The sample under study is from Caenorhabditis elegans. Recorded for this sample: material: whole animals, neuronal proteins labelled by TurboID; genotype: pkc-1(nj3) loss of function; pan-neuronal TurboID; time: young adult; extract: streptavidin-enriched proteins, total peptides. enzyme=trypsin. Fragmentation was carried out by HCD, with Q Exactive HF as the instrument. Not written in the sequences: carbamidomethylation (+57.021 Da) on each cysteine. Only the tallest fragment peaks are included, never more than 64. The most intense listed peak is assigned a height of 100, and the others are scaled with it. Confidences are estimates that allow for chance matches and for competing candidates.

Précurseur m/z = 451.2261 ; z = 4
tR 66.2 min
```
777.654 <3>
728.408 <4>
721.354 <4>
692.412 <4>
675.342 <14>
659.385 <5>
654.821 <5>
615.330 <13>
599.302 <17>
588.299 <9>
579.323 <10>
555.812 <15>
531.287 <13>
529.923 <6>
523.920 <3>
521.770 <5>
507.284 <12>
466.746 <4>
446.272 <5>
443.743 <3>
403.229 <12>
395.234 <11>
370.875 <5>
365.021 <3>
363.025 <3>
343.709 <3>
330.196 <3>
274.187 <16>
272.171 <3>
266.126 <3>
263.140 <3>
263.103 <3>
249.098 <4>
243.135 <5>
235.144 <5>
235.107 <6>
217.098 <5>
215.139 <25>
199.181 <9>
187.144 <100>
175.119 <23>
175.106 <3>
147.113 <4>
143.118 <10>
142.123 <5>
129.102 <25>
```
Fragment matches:
y1 +R	175.119
y2 +V	274.187
y3 +E	403.229
y4 +Q	531.287
y5 +K	659.385
y5^2	330.196
y8^2 +GTD	466.746
y10^2 +HQ	599.302
y13^3 +FDQ	529.923
b2 +TI	215.139
y9-H2O^2	521.770
y11-NH3^2	654.821
a2	187.144
int(FD-CO)	235.107
int(FD)	263.103
int(QH)	266.126
Matches:
1) TIFDQHQGTDKQEVR: near certain
PTMs: none | Explained intensity: 54% | Cleavages seen: 8 of 14 | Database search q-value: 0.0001 | Protein match: Uncharacterized helicase C28H8.3 (C28H8.3, Q09475) | Species: Caenorhabditis elegans